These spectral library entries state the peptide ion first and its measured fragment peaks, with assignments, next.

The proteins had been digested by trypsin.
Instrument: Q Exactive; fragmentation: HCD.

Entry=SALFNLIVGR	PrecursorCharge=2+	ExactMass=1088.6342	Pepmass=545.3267
Ion m/z    rel_int    label
--------------------------------
1108.62    412
971.56     605
858.48     929
818.49     710        y7
801.46     311        y7-NH3
714.42     158
671.42     811        y6
586.37     435
557.38     238        y5
475.27     175
473.28     795
444.29     376        y4
404.18     230
402.25     245
398.22     247
331.21     196        y3
329.18     198
316.15     236
298.14     353
288.20     197
285.13     560
272.16     239        b3
257.14     296
251.15     331
242.15     317
232.14     192        y2
229.12     352
214.15     161
203.07     187
201.12     775
183.11     421
175.12     619        y1
175.07     159
173.13     837
159.08     327        b2
157.13     166
131.08     226        a2
127.08     251
120.08     453        Imm-F
110.07     999
Confidence: confident

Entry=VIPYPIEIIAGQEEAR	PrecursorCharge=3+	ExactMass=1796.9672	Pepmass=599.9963
Ion m/z    rel_int    label
--------------------------------
1325.70    166        y12
1115.56    157        y10
986.52     203        y9
873.44     404        y8
827.51     500
826.50     302
760.36     999        y7
713.38     405        internal PYPIEI
689.32     927        y6
632.29     140        y5
631.38     290
630.38     259
595.28     254
510.29     142
504.24     181        y4
453.27     287        internal PIEI
414.26     365
413.75     184
375.20     178        y3
346.14     169
340.19     586        internal PIE
261.12     358
259.07     735
246.16     237        y2
239.11     168
233.13     447
218.15     182
213.16     273        b2
211.14     276
197.13     223
185.16     898        a2
183.15     378
175.12     208        y1
169.13     381
167.08     163
160.04     183
147.11     147
136.08     263        Imm-Y
129.10     164
120.08     757
Confidence: confident

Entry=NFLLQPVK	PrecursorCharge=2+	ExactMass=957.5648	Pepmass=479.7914
Ion m/z    rel_int    label
--------------------------------
854.51     52
697.46     178        y6
696.34     239
695.34     127
664.21     46
584.38     164        y5
548.27     177
547.27     107
462.20     119
454.27     124        y4-NH3
453.28     52         y4-H2O
433.25     98
432.24     79
375.20     97         b3
343.23     559        y3
317.22     112
306.13     96
305.13     94
288.08     66
262.12     158        b2
246.18     47         y2
245.09     67         b2-NH3
242.15     62         internal LQ
234.12     875        a2
233.16     61
217.10     249
210.18     129
199.18     46
197.13     94         internal PV
175.12     47
175.09     186
172.08     78
169.13     96         internal PV-CO
147.11     455        y1
136.08     46
130.09     203        y1-NH3
130.06     249
129.10     228        y1-H2O
120.08     999        Imm-F
110.07     93
Confidence: confident